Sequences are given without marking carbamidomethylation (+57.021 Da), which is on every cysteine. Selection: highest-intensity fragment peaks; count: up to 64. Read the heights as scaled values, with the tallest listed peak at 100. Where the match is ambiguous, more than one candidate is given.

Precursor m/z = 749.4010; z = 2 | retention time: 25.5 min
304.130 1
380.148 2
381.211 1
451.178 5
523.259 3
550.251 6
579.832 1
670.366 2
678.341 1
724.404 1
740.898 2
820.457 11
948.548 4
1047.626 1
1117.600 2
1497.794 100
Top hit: ASYEVKPGLTAYAK (prob. 0.90)
Precursor error: -0.0 ppm; Matched intensity: 97%; Protein match: TonB-dependent receptor (CCNA_02910, A0A0H3CBS1); Location: 319-332; Species: Caulobacter vibrioides; Precursor neutral mass: 1496.787 Da; Specificity: one end was not made by the enzyme
Peaks accounted for:
y3 381.21
y8 820.46
y9 948.55
y10 1047.63
y12²⁺ 670.37
b4 451.18
b5 550.25
b6 678.34
b11 1117.60
y11-H2O²⁺ 579.83
b3-H2O 304.13
prec-NH3²⁺ 740.90
prec 1497.79
int. SYE 380.15

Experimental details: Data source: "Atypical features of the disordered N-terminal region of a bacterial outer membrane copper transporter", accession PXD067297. Species sampled: Caulobacter vibrioides NA1000. Recorded for this sample: strain: NA1000; medium: PYE. Protease: trypsin. Spectra from timsTOF Pro.